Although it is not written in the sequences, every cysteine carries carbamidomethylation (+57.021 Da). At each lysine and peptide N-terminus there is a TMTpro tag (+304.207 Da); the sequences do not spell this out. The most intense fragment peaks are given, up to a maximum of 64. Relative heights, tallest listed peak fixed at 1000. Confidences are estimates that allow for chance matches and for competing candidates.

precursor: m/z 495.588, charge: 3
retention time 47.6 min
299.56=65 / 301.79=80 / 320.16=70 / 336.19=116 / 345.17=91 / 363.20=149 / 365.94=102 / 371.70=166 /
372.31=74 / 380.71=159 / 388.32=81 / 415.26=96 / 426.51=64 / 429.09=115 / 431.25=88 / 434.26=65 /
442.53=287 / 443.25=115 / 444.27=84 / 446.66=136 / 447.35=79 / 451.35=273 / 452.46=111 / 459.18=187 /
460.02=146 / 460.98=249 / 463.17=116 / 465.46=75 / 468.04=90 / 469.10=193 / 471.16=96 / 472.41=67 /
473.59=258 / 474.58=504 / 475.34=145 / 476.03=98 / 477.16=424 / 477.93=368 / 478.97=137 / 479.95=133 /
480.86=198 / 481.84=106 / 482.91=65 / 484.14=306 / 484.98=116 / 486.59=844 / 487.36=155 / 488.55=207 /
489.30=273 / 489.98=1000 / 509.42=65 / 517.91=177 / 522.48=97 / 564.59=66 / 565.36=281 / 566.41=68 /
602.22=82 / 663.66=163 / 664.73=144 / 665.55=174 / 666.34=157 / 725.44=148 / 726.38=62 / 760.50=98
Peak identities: prec-H2O+++ at 489.98, y5++ or b1 at 442.53, y2 at 565.36, y1 at 451.35, b5++ at 460.98, b6++ at 517.91, b4++ at 380.71, y3 at 725.44, y1 13C at 452.46, b4 at 760.50, y6++ at 522.48, b2 at 602.22, b2++ at 301.79, y2 13C at 566.41, y3 13C at 726.38
Rank 1: HCSACNK 99%
Modified residues: only the fixed ones
Formula: C48[13C]14H103N15[15N]4O18S2
Calculated monoisotopic mass: 1483.7521 Da
Bond coverage: 5 of 6
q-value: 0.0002
Organism: Homo sapiens

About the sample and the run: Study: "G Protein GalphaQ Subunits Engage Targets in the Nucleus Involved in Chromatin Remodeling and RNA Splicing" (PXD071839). In terms of species, the sample is from Homo sapiens. Sample conditions: strain: HEK293A; material: cells; extract: streptavidin pulldown of biotinylated proteins; multiplexed conditions: Galphaq(Q209L)-TurboID, Galphaq(wild type)-TurboID, TurboID-CaaX control. Digestion enzyme: trypsin. Fragment spectra were generated by CID and measured on Orbitrap Fusion. MS2 resolution: low (0.5 m/z tolerance).